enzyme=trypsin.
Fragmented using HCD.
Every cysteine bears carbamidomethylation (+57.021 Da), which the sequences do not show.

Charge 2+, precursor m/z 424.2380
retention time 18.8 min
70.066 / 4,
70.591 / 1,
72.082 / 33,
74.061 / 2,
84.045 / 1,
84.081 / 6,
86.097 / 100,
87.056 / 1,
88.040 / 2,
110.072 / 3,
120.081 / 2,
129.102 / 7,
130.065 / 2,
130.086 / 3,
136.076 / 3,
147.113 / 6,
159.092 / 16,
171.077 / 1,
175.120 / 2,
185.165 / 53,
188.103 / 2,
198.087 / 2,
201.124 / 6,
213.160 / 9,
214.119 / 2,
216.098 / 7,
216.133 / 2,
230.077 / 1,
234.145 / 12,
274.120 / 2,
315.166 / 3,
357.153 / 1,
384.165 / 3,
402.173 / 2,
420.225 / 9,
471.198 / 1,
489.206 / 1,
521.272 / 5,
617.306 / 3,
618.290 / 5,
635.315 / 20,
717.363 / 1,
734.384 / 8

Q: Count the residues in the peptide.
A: 7 residues long.

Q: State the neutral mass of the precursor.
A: 846.461 Da [(m/z − 1.00728) × 2].

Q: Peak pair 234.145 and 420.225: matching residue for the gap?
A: The gap equals 186.080 and corresponds to tryptophan (W), which has a residue mass of 186.079.

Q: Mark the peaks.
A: {"147.113": "y1", "234.145": "y2", "420.225": "y3", "521.272": "y4", "635.315": "y5", "734.384": "y6", "213.160": "b2", "129.102": "y1-18", "130.086": "y1-17", "216.133": "y2-18", "617.306": "y5-18", "618.290": "y5-17", "717.363": "y6-17", "185.165": "a2", "188.103": "internal-NT-28", "198.087": "internal-NT-18", "214.119": "internal-VN", "216.098": "internal-NT", "274.120": "internal-WS", "315.166": "internal-VNT", "489.206": "internal-NTWS", "72.082": "immonium V", "74.061": "immonium T", "84.081": "immonium K-17", "86.097": "immonium L/I", "87.056": "immonium N", "159.092": "immonium W"}

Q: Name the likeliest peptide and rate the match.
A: LVNTWSK
Conf.: confident

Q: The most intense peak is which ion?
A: m/z 86.097 is identified as immonium L/I, representing the immonium ion of leucine or isoleucine.

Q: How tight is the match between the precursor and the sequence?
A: Calculated m/z: 424.2373; error: +1.8 ppm.

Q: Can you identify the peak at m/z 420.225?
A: The ion at m/z 420.225 is y3, corresponding to the last 3 residues (WSK), charge 1+.